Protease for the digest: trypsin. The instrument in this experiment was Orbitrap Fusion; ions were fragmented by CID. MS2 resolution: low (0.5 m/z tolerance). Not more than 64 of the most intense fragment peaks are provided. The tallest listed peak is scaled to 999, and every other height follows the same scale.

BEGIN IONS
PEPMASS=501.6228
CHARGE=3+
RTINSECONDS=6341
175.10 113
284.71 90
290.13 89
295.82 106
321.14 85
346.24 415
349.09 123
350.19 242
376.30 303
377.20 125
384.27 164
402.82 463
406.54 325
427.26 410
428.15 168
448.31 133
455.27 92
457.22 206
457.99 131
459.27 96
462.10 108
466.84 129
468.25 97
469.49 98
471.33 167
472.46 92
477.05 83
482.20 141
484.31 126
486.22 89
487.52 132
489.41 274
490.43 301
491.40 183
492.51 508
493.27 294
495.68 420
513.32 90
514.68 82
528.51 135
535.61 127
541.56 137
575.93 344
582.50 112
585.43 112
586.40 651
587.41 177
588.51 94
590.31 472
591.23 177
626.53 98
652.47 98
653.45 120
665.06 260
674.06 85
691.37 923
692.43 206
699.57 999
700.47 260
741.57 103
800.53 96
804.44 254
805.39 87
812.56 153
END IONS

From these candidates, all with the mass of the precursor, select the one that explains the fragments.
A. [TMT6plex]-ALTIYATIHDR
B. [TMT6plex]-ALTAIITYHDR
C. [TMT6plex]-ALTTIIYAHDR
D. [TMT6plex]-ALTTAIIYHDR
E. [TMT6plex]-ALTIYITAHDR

It's B: [TMT6plex]-ALTAIITYHDR. The b and y ion matches total 5 for A, 14 for B, 4 for C, 7 for D and 4 for E.

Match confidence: 99%
Interpreted peaks: 175.10: y1 | 290.13: y2 | 427.26: y3 | 590.31: y4 | 295.82: y4²⁺ | 691.37: y5 | 346.24: y5²⁺ | 804.44: y6 | 402.82: y6²⁺ | 459.27: y7²⁺ | 586.40: b4 | 699.57: b5 | 350.19: b5²⁺ | 812.56: b6 | 665.06: b10²⁺ | 495.68: parent-H2O³⁺ | 587.41: b4 iso1 | 591.23: y4 iso1 | 692.43: y5 iso1 | 700.47: b5 iso1 | 805.39: y6 iso1